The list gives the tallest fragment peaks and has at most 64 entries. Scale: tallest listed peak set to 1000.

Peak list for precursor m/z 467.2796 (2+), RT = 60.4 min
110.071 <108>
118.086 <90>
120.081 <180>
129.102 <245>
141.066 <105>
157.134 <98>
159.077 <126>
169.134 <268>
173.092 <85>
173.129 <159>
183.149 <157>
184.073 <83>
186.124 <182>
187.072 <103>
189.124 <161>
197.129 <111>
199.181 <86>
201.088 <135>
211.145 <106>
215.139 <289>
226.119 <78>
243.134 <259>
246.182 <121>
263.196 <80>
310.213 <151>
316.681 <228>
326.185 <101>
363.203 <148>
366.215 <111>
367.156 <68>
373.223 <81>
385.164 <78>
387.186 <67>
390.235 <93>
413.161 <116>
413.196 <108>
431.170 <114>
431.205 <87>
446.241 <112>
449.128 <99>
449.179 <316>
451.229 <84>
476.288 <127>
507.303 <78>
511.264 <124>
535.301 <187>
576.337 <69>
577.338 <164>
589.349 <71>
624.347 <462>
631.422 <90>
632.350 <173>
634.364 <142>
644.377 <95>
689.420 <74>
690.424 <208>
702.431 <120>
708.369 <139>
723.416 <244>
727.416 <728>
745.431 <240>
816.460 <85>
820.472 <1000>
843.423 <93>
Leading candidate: LPVLGQHVA, probability 0.99
Formula: C43H72N12O11
Precursor error: +0.3 ppm
Matched intensity: 30%
Species: Homo sapiens
Residues whose order the peaks leave open: G5-Q6, V8-A9
Fragment assignments: y2 = 189.124, y3 = 326.185, y5 = 511.264, y6 = 624.347, y7 = 723.416, y8 = 820.472, b2 = 211.145, b3 = 310.213, b7 = 745.431, b7²⁺ = 373.223, a2 = 183.149, int. PVLGQH = 632.350, immonium H = 110.071

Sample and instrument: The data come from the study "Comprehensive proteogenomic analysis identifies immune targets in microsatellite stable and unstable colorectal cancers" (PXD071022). The analysed material came from Homo sapiens. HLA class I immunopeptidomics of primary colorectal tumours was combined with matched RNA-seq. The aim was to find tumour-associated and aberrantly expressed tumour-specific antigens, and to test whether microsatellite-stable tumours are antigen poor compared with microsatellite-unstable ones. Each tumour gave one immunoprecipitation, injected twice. Recorded for this sample: material: primary tumor tissue (large intestine); clinical group: mucinous adenocarcinoma; extract: HLA class I peptides (W6/32 immunoprecipitation). Data were acquired on peptides that had not been treated with a protease. Instrument for these spectra: Orbitrap Ascend.